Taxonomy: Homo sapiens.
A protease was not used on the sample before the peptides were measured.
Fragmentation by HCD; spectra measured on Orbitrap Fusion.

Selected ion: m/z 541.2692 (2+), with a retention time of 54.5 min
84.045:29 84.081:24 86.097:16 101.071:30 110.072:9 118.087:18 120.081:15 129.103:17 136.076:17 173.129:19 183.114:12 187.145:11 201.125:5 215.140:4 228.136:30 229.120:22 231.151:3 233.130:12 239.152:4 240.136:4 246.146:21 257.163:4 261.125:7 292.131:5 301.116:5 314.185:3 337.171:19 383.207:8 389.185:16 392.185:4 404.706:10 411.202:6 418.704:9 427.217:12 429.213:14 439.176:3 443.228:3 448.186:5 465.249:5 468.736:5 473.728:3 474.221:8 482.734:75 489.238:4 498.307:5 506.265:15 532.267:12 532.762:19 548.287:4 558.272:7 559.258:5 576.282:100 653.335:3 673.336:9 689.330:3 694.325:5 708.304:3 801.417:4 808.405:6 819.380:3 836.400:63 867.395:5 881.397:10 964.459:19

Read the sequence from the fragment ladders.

The precursor's neutral mass is 1080.524 Da, given m/z 541.2692 and charge 2+.

Reading from the C-terminal end, the y series starts at water plus a proton (19.018):
y1 118.087: +99.069 = V
y2 246.146: +128.059 = Q
y4 506.265: +260.119 = possibly L/I + M(+15.99), or P + Y
y5 653.335: +147.070 = F
From the final y ion to the full peptide (MH+): 428.20 = a gap, not read here

From a start of one proton (1.007), the b ions read from the N-terminal end:
b2 257.163: +256.156 = possibly K + Q
b3 314.185: +57.022 = G
b4 429.213: +115.028 = D
b5 576.282: +147.069 = F
b6 673.336: +97.054 = P
b7 836.400: +163.064 = Y
b8 964.459: +128.059 = Q
Remainder from the last b ion to MH+ minus water: 99.06 = V

Together the steps give [gap 256.156]GDFPYQV, with each open stretch written as its mass.

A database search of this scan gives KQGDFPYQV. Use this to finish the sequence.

The gap of 256.156 is KQ, calculated 256.154.
Total: 1080.524 Da calculated, 1080.524 Da from the precursor.

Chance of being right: 99%
Fragment assignments: 84.045 Imm-Q-NH3 | 84.081 Imm-K-NH3 | 101.071 Imm-Q | 118.087 y(1)+ | 120.081 Imm-F | 136.076 Imm-Y | 228.136 y(2)-H2O+ | 229.120 y(2)-NH3+ | 233.130 internal-PY-CO | 239.152 b(2)-H2O+ | 240.136 b(2)-NH3+ | 246.146 y(2)+ | 257.163 b(2)+ | 261.125 internal-PY | 292.131 internal-YQ | 301.116 internal-QGD | 314.185 b(3)+ | 337.171 b(6)++ | 389.185 internal-PYQ | 392.185 y(3)-NH3+ | 411.202 b(4)-H2O+ | 418.704 b(7)++ | 429.213 b(4)+ | 448.186 internal-QGDF | 473.728 b(8)-H2O++ | 474.221 b(8)-NH3++ | 482.734 b(8)++ | 489.238 y(4)-NH3+ | 506.265 y(4)+ | 532.267 prec-H2O++ | 532.762 prec-NH3++ | 548.287 a(5)+ | 558.272 b(5)-H2O+ | 559.258 b(5)-NH3+ | 576.282 b(5)+ | 653.335 y(5)+ | 673.336 b(6)+ | 808.405 a(7)+ | 819.380 b(7)-NH3+ | 836.400 b(7)+ | 964.459 b(8)+